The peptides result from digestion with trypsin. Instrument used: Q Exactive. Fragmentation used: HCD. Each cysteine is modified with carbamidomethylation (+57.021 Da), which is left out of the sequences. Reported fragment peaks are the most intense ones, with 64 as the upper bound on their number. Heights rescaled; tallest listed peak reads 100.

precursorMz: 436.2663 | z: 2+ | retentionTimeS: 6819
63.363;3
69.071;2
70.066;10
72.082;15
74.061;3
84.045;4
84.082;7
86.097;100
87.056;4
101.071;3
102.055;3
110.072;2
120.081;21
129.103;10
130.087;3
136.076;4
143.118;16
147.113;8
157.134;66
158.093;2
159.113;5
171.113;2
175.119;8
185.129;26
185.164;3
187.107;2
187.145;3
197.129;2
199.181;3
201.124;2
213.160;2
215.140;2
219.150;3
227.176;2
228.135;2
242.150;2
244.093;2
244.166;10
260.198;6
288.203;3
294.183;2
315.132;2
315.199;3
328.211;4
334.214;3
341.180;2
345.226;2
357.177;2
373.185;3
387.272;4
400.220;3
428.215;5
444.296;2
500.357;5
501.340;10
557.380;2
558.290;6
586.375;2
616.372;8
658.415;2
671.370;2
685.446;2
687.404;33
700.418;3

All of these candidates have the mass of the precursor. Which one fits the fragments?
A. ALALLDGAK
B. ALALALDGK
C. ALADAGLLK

ALADAGLLK, option C. The matched b and y ions number 4 for A, 4 for B and 6 for C.

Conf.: very strong
Labelled peaks:
| m/z | ion |
|---|---|
| 84.082 | imm K-NH3 |
| 86.097 | imm L/I |
| 129.103 | y1-H2O |
| 130.087 | y1-NH3 |
| 143.118 | internal-GL-CO |
| 147.113 | y1 |
| 157.134 | a2 |
| 171.113 | internal-GL |
| 185.129 | b2 |
| 199.181 | internal-LL-CO |
| 227.176 | internal-LL |
| 242.150 | internal-AGL |
| 244.093 | internal-DAG |
| 260.198 | y2 |
| 315.132 | internal-ADAG |
| 357.177 | internal-DAGL |
| 501.340 | y5 |
| 616.372 | y6 |
| 687.404 | y7 |